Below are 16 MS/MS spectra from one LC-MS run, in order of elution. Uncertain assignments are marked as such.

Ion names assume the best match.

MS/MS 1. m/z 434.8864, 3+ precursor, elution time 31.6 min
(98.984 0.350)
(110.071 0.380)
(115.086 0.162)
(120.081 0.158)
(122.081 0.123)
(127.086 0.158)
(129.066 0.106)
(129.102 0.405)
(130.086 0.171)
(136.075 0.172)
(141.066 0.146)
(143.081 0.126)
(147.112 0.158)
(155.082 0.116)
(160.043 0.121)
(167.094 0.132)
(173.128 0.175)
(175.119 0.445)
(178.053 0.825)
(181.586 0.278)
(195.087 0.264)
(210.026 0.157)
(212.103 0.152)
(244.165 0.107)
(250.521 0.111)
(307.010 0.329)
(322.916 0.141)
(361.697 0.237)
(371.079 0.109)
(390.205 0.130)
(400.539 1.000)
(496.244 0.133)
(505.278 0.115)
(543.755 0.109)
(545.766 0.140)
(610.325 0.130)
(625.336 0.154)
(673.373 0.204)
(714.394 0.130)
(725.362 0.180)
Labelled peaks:
y1	147.112
y2	244.165
y7	625.336
y8(2+)	361.697
y9(2+)	390.205
b2	155.082
y1-H2O	129.102
y1-NH3	130.086
a2	127.086
Rank 1: GPSGPQGPGGPP(ox)GPK
P(correct): 35%
Close rivals: none close

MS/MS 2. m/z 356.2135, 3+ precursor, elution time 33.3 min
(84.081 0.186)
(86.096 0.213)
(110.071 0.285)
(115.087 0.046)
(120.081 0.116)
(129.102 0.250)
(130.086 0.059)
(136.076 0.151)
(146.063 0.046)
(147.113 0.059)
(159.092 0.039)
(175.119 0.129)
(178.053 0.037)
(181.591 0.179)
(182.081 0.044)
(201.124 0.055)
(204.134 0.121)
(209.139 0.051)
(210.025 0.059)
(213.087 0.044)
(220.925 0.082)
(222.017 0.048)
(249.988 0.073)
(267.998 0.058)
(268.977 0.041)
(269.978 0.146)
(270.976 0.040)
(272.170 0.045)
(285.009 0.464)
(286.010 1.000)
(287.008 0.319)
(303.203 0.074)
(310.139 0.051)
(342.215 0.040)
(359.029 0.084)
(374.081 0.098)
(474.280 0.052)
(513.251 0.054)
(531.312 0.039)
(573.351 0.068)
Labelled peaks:
y1	147.113
y2	204.134
y3	303.203
y5	531.312
b3	342.215
y1-H2O	129.102
y1-NH3	130.086
K-NH3 immonium	84.081
L/I immonium	86.096
Rank 1: VKNPPDIVGK
P(correct): 85%
Close rivals: none close
Error: +0.4 ppm
Share of listed intensity explained: 21%
Bond coverage: 5 of 9

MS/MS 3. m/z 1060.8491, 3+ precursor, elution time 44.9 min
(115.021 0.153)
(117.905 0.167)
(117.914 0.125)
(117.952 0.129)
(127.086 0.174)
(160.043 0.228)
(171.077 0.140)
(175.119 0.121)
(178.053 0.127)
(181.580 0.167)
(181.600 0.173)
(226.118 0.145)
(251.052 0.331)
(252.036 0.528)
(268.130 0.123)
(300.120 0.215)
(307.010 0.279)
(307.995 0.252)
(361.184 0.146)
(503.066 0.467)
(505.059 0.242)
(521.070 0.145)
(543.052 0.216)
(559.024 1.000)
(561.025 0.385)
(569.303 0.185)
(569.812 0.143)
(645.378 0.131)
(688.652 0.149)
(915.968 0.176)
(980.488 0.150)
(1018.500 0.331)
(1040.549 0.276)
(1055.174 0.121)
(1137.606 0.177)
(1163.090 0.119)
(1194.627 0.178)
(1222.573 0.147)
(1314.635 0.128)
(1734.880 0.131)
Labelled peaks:
y1	175.119
y3	361.184
y6	645.378
y10	1040.549
y11	1137.606
y11(2+)	569.303
y12	1194.627
y20(2+)	915.968
y26(2+)	1163.090
y33(3+)	980.488
b14	1222.573
prec-NH3(3+)	1055.174
int(AGP)	226.118
int(GPP(ox))	268.130
int(P(ox)GE)	300.120
Rank 1: GAP(ox)GEKGEGGPP(ox)GVAGPP(ox)GGSGPAGPP(ox)GPQGVKGER
P(correct): 30%
Close rivals: none close

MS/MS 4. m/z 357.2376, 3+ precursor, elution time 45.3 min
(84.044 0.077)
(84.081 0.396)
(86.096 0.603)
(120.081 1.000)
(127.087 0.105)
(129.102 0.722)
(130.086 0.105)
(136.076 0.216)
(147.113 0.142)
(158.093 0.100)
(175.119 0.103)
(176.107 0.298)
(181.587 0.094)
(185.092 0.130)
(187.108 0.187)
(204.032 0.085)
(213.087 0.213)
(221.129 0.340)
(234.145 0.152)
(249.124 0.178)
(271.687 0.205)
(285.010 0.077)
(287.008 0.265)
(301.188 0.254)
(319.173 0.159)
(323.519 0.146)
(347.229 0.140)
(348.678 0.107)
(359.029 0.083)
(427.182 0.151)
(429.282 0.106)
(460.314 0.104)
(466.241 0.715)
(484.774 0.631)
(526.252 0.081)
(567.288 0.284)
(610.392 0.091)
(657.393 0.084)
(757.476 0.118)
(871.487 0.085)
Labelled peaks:
y1	147.113
y2	234.145
y3	347.229
y4	460.314
y7	757.476
b6	610.392
y1-H2O	129.102
y1-NH3	130.086
K-NH3 immonium	84.081
L/I immonium	86.096
Rank 1: LAKPTVIISK
P(correct): 95%
Close rivals: none close
Error: +0.3 ppm
Share of listed intensity explained: 28%
Bond coverage: 5 of 9

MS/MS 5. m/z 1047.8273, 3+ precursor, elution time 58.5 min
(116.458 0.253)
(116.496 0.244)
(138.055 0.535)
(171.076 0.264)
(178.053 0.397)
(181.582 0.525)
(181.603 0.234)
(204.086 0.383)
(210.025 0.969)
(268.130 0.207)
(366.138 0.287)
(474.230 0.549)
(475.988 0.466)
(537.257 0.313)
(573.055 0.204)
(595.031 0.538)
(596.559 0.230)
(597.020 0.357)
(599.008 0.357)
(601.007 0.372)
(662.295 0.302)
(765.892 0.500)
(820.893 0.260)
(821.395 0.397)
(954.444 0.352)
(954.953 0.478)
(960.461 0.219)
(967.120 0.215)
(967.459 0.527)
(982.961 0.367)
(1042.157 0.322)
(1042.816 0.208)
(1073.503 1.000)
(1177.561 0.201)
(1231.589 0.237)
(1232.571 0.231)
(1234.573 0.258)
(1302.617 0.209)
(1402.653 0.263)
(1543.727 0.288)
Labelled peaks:
y4	474.230
y6	662.295
y9	960.461
y10	1073.503
y10(2+)	537.257
y12	1231.589
y13	1302.617
y16	1543.727
y17(2+)	820.893
y20(2+)	954.444
y21(2+)	982.961
b15	1177.561
b16	1234.573
prec-NH3(3+)	1042.157
int(GPP(ox))	268.130
y17(2+) iso1	821.395
y20(2+) iso1	954.953
Rank 1: GGAGPP(ox)GPEGGKGAAGP(ox)PGPP(ox)GAAGTP(ox)GLQGMP(ox)GER
P(correct): 20%
Close rivals: GGAGP(ox)PGPEGGKGAAGPP(ox)GPP(ox)GAAGTP(ox)GLQGMP(ox)GER (20%)
These differ only in where the modification sits.

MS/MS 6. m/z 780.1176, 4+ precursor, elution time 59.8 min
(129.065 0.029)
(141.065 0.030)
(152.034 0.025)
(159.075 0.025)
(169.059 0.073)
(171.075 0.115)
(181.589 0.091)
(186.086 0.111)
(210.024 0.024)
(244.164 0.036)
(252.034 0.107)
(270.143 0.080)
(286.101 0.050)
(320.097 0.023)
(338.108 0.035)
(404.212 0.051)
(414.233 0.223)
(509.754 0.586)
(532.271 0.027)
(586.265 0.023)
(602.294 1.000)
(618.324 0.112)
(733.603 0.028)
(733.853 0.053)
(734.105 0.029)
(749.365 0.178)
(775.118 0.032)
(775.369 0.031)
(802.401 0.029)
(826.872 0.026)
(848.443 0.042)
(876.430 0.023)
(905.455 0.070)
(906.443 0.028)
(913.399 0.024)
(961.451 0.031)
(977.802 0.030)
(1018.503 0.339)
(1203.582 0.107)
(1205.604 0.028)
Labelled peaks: none
Rank 1: unidentified

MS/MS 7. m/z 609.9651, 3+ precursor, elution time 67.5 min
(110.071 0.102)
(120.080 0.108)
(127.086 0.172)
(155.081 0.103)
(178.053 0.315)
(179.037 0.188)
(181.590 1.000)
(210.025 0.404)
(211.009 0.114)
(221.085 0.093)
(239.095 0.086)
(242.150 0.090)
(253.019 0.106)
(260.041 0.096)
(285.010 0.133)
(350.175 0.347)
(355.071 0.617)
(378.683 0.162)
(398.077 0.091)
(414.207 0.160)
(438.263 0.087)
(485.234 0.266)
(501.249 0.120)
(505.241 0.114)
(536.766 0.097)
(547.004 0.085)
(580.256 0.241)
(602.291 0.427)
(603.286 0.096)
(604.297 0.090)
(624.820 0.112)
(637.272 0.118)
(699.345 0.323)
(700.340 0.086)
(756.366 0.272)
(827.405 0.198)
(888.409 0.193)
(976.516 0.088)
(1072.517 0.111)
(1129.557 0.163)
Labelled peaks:
y5	505.241
y6	602.291
y7	699.345
y7(2+)	350.175
y8	756.366
y8(2+)	378.683
y9	827.405
y9(2+)	414.207
y14(2+)	624.820
b6	580.256
b7	637.272
b10	888.409
b12	1072.517
b13	1129.557
prec-NH3(3+)	604.297
int(GLA)	242.150
Rank 1: (carb)-GPPGPMGPPGLAGPPGESGR
P(correct): 30%
Close rivals: none close

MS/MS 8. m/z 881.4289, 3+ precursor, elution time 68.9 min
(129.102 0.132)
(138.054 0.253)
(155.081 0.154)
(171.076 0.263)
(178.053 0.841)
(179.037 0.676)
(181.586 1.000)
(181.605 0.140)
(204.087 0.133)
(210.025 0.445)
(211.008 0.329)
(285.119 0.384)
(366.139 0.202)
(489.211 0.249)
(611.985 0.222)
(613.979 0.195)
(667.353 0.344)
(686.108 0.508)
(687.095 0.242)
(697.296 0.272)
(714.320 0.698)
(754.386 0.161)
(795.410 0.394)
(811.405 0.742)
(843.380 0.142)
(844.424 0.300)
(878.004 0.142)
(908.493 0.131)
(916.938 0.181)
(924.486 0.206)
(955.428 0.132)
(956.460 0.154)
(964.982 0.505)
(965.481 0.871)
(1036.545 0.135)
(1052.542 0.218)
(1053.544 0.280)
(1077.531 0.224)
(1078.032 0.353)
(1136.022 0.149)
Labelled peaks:
y7	667.353
y8	754.386
y9	811.405
y10	924.486
y12	1052.542
y19(2+)	844.424
y22(2+)	964.982
y25(2+)	1077.531
b5	489.211
b8	714.320
b11	955.428
y22-NH3(2+)	956.460
b8-NH3	697.296
int(P(ox)GN)	285.119
y22(2+) iso1	965.481
y12 iso1	1053.544
y25(2+) iso1	1078.032
Rank 1: GFP(ox)GNPGAPGSPGPAGQQGAIGSP(ox)GPAGPR
P(correct): 35%
Close rivals: none close

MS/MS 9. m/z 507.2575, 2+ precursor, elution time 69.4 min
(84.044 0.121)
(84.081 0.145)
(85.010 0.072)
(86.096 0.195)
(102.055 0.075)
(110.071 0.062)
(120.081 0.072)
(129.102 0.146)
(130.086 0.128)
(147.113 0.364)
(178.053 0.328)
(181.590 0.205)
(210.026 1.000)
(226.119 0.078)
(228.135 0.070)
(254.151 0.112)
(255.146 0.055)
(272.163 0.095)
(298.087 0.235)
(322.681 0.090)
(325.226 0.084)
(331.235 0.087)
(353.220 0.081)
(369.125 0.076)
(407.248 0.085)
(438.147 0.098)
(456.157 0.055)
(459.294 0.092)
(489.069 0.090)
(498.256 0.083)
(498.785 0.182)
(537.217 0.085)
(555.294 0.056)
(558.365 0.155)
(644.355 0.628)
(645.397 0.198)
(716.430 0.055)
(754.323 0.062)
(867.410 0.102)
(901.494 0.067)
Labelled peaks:
y1	147.113
y3	331.235
y4	459.294
y5	558.365
y6	645.397
y7	716.430
y8(2+)	407.248
b3	298.087
b4	369.125
b5	456.157
b8	754.323
b9	867.410
y1-H2O	129.102
y1-NH3	130.086
b5-H2O	438.147
b6-H2O	537.217
prec-H2O(2+)	498.256
int(GPA)	226.119
Q-NH3 immonium	84.044
K-NH3 immonium	84.081
L/I immonium	86.096
Rank 1: C(pyrocam)GPASVQAIK
P(correct): 75%
Close rivals: none close

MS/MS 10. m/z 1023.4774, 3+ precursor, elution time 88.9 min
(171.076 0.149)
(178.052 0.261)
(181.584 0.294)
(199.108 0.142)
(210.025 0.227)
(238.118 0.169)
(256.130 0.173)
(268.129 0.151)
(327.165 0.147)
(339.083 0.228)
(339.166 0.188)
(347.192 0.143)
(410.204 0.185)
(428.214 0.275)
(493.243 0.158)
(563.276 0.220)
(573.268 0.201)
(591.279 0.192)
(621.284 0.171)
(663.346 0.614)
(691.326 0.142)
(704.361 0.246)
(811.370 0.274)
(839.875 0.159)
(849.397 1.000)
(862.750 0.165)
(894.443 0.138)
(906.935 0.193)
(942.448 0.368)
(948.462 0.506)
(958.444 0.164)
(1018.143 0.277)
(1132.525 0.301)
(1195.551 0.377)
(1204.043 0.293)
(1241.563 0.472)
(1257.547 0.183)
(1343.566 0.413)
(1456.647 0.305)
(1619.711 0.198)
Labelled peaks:
y10	942.448
y13	1241.563
y13(2+)	621.284
y17(2+)	811.370
y18(2+)	839.875
b8	663.346
Rank 1: GLP(ox)GPPGAP(ox)GPQGFQGPPGEP(ox)GEP(ox)GASGPMGPR
P(correct): 30%
Close rivals: GLP(ox)GPP(ox)GAPGPQGFQGPPGEP(ox)GEP(ox)GASGPMGPR (5%)
These differ only in where the modification sits.

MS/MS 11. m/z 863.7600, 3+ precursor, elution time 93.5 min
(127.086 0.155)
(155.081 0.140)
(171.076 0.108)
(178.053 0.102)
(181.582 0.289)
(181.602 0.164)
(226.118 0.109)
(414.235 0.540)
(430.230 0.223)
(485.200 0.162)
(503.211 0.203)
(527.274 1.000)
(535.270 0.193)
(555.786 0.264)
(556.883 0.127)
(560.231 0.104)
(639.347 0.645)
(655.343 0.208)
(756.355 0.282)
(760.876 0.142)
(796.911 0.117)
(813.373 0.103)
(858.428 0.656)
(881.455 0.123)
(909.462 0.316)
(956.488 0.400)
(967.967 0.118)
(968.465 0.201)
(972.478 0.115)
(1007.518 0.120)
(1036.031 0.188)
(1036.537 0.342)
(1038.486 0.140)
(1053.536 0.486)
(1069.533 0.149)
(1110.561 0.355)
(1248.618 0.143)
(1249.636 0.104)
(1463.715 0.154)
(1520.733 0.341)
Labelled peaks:
y4	414.235
y7	639.347
y10	956.488
y11	1053.536
y11(2+)	527.274
y12	1110.561
y12(2+)	555.786
b6	503.211
b7	560.231
b9	756.355
b10	813.373
b13	1038.486
b6-H2O	485.200
int(GP-CO)	127.086
int(GP)	155.081
int(GP(ox))	171.076
int(GPA)	226.118
Rank 1: GSDGSVGPVGPAGP(ox)IGSAGPP(ox)GFPGAP(ox)GPK
P(correct): 15%
Close rivals: GSDGSVGPVGP(ox)AGPIGSAGPP(ox)GFPGAP(ox)GPK (5%); GSDGSVGPVGPAGP(ox)IGSAGPPGFP(ox)GAP(ox)GPK (5%)
These differ only in where the modification sits.

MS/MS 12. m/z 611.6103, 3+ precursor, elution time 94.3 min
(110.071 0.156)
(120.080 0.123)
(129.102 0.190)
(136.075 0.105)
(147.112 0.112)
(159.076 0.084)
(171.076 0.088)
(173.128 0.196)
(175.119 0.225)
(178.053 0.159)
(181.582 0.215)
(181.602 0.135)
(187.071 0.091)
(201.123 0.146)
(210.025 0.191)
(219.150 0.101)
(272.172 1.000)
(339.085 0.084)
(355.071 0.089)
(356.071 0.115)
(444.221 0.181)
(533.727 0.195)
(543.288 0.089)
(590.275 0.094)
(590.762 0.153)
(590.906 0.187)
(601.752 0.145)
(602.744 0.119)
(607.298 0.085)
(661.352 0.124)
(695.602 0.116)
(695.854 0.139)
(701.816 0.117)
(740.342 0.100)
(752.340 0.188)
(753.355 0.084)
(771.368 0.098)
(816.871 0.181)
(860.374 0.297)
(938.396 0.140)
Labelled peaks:
y1	175.119
y5	740.342
y9(2+)	601.752
y11(2+)	701.816
y12(2+)	752.340
y14(2+)	860.374
b2	201.123
a2	173.128
Y immonium	136.075
Rank 1: ISETSLPPDMYEC(cam)LR + a sodium ion in place of a proton (+21.982 Da) (site open)
P(correct): 90%
Close rivals: none close

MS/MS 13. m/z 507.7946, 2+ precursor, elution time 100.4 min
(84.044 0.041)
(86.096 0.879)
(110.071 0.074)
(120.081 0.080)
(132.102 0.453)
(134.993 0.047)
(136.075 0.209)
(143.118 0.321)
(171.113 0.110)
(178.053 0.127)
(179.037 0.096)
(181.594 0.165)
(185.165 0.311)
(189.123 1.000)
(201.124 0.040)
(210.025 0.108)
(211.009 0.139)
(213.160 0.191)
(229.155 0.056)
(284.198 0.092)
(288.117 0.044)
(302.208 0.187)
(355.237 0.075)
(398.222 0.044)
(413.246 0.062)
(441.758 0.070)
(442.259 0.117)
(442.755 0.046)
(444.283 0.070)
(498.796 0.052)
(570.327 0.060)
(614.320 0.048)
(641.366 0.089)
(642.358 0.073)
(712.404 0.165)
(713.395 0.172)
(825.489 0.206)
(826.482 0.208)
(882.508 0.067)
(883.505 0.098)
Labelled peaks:
y1	132.102
y2	189.123
y3	302.208
y5	444.283
b2	213.160
b3	284.198
b4	355.237
b5	442.259
b6	570.327
b7	641.366
b8	712.404
b9	825.489
b10	882.508
y2-H2O	171.113
y7-NH3	642.358
y8-NH3	713.395
y10-NH3	883.505
a2	185.165
prec-NH3(2+)	498.796
Q-NH3 immonium	84.044
L/I immonium	86.096
Rank 1: LVAASQAALGL isolated at M+1
P(correct): 75%
Close rivals: LVAASQ(deam)AALGL (10%)
The extra dalton could be deamidation or an isotope peak.

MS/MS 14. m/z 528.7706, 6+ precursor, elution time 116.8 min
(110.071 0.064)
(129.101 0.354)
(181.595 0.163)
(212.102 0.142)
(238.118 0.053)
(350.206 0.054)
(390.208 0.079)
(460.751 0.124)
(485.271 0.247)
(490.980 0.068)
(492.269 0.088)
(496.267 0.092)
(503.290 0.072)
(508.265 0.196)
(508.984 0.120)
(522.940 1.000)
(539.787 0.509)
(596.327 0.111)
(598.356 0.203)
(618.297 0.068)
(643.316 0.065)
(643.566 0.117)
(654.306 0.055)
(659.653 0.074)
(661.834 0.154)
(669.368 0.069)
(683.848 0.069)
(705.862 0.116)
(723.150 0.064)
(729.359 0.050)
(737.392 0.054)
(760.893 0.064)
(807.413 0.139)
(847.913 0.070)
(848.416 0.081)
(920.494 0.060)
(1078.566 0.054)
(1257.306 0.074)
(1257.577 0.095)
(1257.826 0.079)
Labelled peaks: none
Rank 1: unassigned

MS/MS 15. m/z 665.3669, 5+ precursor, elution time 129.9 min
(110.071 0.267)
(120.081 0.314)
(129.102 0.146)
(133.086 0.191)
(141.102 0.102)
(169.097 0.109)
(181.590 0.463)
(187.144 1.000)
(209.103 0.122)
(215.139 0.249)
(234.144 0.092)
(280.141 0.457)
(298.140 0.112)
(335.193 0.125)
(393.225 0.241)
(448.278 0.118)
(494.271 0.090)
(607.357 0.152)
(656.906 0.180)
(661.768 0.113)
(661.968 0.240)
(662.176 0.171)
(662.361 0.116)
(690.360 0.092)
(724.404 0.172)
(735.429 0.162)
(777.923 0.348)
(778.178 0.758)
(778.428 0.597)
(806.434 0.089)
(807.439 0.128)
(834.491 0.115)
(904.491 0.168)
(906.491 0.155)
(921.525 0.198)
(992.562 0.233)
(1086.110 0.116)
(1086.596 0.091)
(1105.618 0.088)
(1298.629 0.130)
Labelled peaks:
y2	234.144
y3	335.193
y4	448.278
y7	735.429
y8	834.491
y9	921.525
y10	992.562
y21(2+)	1086.110
y21(3+)	724.404
b2	215.139
b5	494.271
b6	607.357
b9	904.491
y1-H2O	129.102
a2	187.144
prec-H2O(5+)	661.768
prec-NH3(5+)	661.968
int(PA-CO)	141.102
int(PA)	169.097
int(AH)	209.103
int(AAH)	280.141
int(PAE)	298.140
int(LAAH)	393.225
H immonium	110.071
F immonium	120.081
Rank 1: TLAAHLPAEFTPAVHASLDKFLASVSTVLTSK
P(correct): 90%
Close rivals: none close
Error: +0.3 ppm
Share of listed intensity explained: 59%
Bond coverage: 12 of 31

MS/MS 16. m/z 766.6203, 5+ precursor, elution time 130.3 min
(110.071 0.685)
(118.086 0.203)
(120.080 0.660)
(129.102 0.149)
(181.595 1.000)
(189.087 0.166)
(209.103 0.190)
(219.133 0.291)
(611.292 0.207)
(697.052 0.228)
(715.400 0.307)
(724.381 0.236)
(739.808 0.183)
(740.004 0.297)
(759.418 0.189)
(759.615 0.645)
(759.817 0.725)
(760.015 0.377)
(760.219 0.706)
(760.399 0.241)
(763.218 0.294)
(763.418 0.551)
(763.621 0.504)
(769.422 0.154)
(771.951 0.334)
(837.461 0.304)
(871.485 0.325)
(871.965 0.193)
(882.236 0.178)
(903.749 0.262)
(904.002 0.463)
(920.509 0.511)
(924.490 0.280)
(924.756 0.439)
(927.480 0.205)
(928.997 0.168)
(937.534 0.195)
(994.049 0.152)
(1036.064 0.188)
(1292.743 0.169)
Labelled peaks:
y1	118.086
y2	219.133
y17(2+)	871.485
b5	611.292
b6	724.381
b7	837.461
b12	1292.743
b13(2+)	715.400
b14(2+)	771.951
b17(2+)	920.509
b18(2+)	994.049
prec-NH3(5+)	763.218
H immonium	110.071
F immonium	120.080
prec-NH3(5+) iso1	763.418
prec-NH3(5+) iso2	763.621
Rank 1: LLSHC(cam)LLVTLAAHLPAEFTPAVHASLDKFLASVSTV
P(correct): 90%
Close rivals: none close
Error: +0.1 ppm
Share of listed intensity explained: 42%
Bond coverage: 11 of 35

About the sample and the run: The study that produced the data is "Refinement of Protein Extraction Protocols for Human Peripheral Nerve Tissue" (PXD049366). The biological material was derived from Homo sapiens. Tissue lysed in 8 M urea and/or RIPA buffer (Bioruptor or Bullet Blender), reduced with DTT, alkylated with IAA, ethanol precipitated, Lys-C/trypsin digested; nanoLC C18 on Orbitrap Eclipse, positive DDA, HCD. The sample: material: sural nerve tissue, fresh frozen; extract: RIPA buffer then 8 M urea, Bullet Blender; dose: 600 µg tissue. The digestion used trypsin. Instrument: Orbitrap Eclipse; fragmentation: HCD.